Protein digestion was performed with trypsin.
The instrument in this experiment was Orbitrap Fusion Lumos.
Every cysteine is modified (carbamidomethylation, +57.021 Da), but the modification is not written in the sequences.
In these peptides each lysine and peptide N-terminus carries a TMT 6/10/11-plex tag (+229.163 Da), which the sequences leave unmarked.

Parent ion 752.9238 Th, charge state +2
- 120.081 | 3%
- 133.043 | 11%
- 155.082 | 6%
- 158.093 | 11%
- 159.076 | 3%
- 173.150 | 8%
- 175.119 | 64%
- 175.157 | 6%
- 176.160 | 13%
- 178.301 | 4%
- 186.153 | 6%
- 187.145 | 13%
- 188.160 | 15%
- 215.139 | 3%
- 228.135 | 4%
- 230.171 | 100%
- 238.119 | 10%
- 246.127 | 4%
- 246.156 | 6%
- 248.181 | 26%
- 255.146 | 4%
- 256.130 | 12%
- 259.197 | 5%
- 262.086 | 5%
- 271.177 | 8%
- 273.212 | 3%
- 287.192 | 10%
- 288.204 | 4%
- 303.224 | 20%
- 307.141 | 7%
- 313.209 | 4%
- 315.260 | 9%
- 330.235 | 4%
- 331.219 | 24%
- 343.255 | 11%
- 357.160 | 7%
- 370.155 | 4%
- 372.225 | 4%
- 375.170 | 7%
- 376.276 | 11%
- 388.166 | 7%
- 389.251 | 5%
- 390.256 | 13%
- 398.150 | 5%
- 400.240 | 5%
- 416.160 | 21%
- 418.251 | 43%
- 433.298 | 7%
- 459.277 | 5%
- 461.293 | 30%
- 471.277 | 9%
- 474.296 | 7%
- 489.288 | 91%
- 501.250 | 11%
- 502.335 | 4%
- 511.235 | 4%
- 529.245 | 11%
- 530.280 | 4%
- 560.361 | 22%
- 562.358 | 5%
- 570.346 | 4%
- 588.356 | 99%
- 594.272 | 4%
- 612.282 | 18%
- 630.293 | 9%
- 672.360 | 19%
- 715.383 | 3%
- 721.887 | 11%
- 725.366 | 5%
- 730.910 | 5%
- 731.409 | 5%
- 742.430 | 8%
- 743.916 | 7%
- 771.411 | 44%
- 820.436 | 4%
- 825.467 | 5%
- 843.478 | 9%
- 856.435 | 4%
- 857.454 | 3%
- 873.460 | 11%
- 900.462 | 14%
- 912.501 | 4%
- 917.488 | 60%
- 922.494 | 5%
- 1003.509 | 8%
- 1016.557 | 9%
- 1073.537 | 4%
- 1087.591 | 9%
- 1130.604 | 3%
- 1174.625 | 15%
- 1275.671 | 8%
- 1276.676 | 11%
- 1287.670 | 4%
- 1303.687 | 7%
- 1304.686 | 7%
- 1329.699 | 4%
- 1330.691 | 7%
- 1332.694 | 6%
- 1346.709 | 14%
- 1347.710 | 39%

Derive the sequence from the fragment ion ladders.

The precursor ion (m/z 752.9238, charge 2+) has a neutral mass of 1503.833 Da.

We read the y series from the C-terminus, starting from water plus a proton (19.018):
y1 175.119: +156.101 = R
y2 288.204: +113.085 = L/I
y3 389.251: +101.047 = T
y4 502.335: +113.084 = L/I
y? 820.436: +318.101 = a gap, not read here
y? 917.488: +97.052 = P
y? 1016.557: +99.069 = V
y? 1087.591: +71.034 = A
y? 1174.625: +87.034 = S
Last y ion to MH+: 330.22 = T with the terminal +229.16

b ions: N-terminus first, starting mass one proton (1.007):
b1 331.219: +330.212 = T with the terminal +229.16
b2 418.251: +87.032 = S
b3 489.288: +71.037 = A
b4 588.356: +99.068 = V
b6 742.430: +154.074 = a gap (could be G + P, in either order)
b7 843.478: +101.048 = T
b8 1003.509: +160.031 = C(+57.02)

Across the two ladders, b 742.430 to the complement of y 820.436: 57.02 = G

The matched peptide is TSAVPGTCLTIR, calculated mass 1503.828 Da. Note that the steps do not separate L from I.

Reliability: 0.99
Assignments:
133.043 → C(cam) immonium
155.082 → int PG
158.093 → y1-NH3
159.076 → int SA
175.119 → y1
187.145 → int LT-CO
215.139 → int LT
230.171 → tag ion
238.119 → int PGT-H2O
256.130 → int PGT
262.086 → int TC
271.177 → y2-NH3
288.204 → y2
303.224 → a1
331.219 → b1
357.160 → int TCL-H2O
372.225 → y3-NH3
375.170 → int TCL
389.251 → y3
390.256 → a2
400.240 → b2-H2O
416.160 → int PGTC
418.251 → b2
461.293 → a3
471.277 → b3-H2O
489.288 → b3
502.335 → y4
529.245 → int PGTCL
560.361 → a4
570.346 → b4-H2O
588.356 → b4
630.293 → int PGTCLT
742.430 → b6
743.916 → parent-H2O++
820.436 → y7
825.467 → b7-H2O
843.478 → b7
900.462 → y8-NH3
917.488 → y8
1003.509 → b8
1016.557 → y9
1087.591 → y10
1174.625 → y11